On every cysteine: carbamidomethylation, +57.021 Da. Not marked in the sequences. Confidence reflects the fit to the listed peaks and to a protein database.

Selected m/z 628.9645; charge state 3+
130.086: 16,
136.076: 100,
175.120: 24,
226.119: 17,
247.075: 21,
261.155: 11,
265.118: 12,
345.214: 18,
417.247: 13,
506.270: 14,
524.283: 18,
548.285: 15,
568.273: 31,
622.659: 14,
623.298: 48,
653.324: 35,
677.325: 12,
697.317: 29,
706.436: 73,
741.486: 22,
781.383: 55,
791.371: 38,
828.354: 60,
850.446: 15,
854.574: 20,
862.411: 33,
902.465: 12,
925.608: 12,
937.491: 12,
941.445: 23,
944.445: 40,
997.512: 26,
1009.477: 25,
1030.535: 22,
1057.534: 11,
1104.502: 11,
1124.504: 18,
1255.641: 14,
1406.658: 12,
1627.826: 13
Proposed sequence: HSVSLEQYLMEGSYNK
Confidence: 0.99
Alternative assignments: nothing close
Molecular formula: C82H125N21O28S
Precursor error: -0.4 ppm
Backbone bonds with an ion: 8 of 15
From protein: 26S proteasome non-ATPase regulatory subunit 8 (NEMVEDRAFT_v1g190193, A7SIL7)
Location: 146-161
Taxon: Nematostella vectensis
Neutral mass: 1883.872 Da
Residues whose order the peaks leave open: H1-L5, G12-Y14, N15-K16
What each peak is: y2+ +NK 261.155, y5+ +GSY 568.273, y6+ +E 697.317, y7+ +M 828.354, y8+ +L 941.445, y9+ +Y 1104.502, b5+ 524.283, b6+ +E 653.324, b7+ +Q 781.383, b8+ +Y 944.445, b9+ +L 1057.534, y1-NH3+ 130.086, b5-H2O+ 506.270, imm. Y 136.076

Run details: organism=Nematostella vectensis. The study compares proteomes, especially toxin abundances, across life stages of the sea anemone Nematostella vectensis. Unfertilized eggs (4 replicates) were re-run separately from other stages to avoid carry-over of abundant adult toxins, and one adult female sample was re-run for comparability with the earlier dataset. Digestion protease: trypsin. Measured on Q Exactive. The software merged each recognised isotope cluster into one peak at charge 1.